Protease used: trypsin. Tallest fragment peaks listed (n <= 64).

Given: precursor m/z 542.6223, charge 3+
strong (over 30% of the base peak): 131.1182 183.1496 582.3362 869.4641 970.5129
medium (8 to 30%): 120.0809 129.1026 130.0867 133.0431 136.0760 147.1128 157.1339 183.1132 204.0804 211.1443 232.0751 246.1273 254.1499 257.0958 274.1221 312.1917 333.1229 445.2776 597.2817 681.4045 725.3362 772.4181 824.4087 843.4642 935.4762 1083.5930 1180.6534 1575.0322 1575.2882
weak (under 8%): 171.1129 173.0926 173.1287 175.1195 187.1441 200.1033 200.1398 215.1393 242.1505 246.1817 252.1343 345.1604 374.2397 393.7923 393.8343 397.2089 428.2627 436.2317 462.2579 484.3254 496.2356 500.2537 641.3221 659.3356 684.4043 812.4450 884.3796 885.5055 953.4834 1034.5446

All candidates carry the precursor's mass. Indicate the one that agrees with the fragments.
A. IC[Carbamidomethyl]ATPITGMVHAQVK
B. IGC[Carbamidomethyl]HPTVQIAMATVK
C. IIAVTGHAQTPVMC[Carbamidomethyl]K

Pick A, IC[Carbamidomethyl]ATPITGMVHAQVK. Matched b and y ions per candidate: 13 for A, 3 for B and 1 for C.

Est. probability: 99%
Fragment ions: y9 = 970.5129, y8 = 869.4641, y5 = 582.3362, y11 = 1180.6534, y1-H2O = 129.1026, b2 = 274.1221, int. C[Carbamidomethyl]AT = 333.1229, y6 = 681.4045, y4 = 445.2776, y10 = 1083.5930, y1 = 147.1128, y1-NH3 = 130.0867, int. TPI = 312.1917, immonium C(cam) = 133.0431, a2 = 246.1273, y7 = 812.4450, y2 = 246.1817, int. VHAQ = 436.2317, b3 = 345.1604, y3 = 374.2397, y9-NH3 = 953.4834, int. PITGM = 500.2537